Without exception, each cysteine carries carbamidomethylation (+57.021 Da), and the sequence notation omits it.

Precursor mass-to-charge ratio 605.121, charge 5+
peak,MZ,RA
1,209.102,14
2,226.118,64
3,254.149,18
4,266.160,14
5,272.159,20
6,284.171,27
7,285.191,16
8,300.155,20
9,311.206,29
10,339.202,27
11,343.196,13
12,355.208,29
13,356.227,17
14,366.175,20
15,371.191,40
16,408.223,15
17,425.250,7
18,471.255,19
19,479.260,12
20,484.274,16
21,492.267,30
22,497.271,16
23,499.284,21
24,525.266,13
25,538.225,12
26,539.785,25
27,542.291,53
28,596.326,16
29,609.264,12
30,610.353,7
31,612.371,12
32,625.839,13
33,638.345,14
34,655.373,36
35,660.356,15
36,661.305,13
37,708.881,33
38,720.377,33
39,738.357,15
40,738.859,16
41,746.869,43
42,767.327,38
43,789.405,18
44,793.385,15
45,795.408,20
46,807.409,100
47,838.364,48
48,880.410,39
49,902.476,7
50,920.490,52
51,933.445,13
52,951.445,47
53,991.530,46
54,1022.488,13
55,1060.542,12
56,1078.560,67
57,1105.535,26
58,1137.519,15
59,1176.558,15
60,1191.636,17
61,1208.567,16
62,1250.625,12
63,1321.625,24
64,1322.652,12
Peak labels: [(209.102, "internal HA"), (226.118, "internal PGA"), (254.149, "internal LAS-H2O"), (266.160, "y2-H2O"), (272.159, "internal LAS"), (284.171, "y2"), (285.191, "b2"), (300.155, "internal IAD"), (339.202, "b3-NH3"), (343.196, "internal ALAS"), (355.208, "y3"), (356.227, "b3"), (366.175, "internal HLD"), (371.191, "internal IADA"), (471.255, "b4"), (492.267, "y4"), (497.271, "internal PGALSA"), (525.266, "b5-NH3"), (539.785, "y10 2+"), (542.291, "b5"), (596.326, "y11 2+"), (638.345, "b6-NH3"), (655.373, "b6"), (660.356, "y13 2+"), (708.881, "y14 2+"), (720.377, "y6"), (738.357, "b15-NH3 2+"), (738.859, "b15-NH3 2+ isotope"), (746.869, "b15 2+"), (789.405, "y7-H2O"), (807.409, "y7"), (902.476, "y8-H2O"), (920.490, "y8"), (991.530, "y9"), (1060.542, "y10-H2O"), (1078.560, "y10"), (1191.636, "y11")]
Candidate peptides:
* [Carbamyl]-KIADALASAAGHLDDLPGALSALSDLHAHK [fairly confident]
Molecular formula: C131H213N39O43
Bond coverage: 17 of 29
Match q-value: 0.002
Neutral mass: 3020.569 Da
Stretches of unproven order: K1-I2, A7-D15, G18-A19, D25-L26, H29-K30

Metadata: Proteins were digested with trypsin. What were the spectra measured on? Q Exactive Plus.